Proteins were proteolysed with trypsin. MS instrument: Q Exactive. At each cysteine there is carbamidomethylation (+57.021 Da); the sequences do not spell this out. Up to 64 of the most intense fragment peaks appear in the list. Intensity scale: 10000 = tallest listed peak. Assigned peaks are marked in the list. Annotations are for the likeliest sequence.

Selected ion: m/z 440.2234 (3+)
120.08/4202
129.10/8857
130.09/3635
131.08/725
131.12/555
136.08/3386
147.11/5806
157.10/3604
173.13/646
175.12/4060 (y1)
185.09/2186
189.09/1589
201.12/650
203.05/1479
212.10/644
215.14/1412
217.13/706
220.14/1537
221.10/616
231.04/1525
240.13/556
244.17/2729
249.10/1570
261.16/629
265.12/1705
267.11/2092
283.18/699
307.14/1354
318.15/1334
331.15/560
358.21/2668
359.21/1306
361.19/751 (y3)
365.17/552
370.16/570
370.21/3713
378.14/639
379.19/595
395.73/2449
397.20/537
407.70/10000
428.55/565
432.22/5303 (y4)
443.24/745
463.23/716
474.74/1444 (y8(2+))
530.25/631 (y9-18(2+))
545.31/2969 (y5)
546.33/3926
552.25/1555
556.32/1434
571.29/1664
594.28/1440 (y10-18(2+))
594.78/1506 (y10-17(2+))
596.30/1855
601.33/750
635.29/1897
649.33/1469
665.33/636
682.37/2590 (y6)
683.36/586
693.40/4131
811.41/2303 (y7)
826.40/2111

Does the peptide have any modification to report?
Negative.

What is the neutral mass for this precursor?
M = (m/z − 1.00728) × 3 = 1317.648 Da.

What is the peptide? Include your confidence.
LQEHEHIAGER (0.99)